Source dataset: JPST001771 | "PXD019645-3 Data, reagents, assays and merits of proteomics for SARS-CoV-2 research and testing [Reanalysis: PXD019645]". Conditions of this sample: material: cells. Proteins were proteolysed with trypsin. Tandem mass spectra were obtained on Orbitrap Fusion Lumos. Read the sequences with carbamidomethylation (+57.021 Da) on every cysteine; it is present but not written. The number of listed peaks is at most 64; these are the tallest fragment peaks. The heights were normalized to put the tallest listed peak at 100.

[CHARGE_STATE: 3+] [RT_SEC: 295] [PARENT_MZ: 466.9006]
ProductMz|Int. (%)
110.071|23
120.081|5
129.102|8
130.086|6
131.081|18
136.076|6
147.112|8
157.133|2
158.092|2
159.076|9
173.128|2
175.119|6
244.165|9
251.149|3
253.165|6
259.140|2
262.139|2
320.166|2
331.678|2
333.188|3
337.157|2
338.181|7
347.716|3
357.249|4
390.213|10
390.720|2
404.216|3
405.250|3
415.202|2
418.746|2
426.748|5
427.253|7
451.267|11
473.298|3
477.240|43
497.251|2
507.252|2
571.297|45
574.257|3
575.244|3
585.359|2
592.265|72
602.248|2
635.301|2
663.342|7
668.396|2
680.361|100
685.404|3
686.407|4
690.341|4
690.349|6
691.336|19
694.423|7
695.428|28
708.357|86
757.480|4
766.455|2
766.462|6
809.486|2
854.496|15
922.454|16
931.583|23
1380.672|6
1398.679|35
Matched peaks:
680.361 → a5
708.357 → b5
592.265 → y6
571.297 → b4
477.240 → y5
1398.679 → parent
110.071 → imm. H
691.336 → y7
131.081 → GT-CO internal
922.454 → b7
390.213 → y4
159.076 → GT internal
175.119 → y1
253.165 → b2-NH3
690.349 → b5-H2O
574.257 → y6-H2O
404.216 → b6^2
333.188 → y3
575.244 → y6-NH3
158.092 → y1-NH3
259.140 → y2-NH3
Sequence: LRWDHVDSGGTR, secure
Modified residues: none | Molecular formula: C59H91N21O19 | Precursor error: -0.0 ppm | Bonds covered: 7 of 11 | Measured neutral mass: 1397.680 Da | Order taken from the database: L1-D4, G10-T11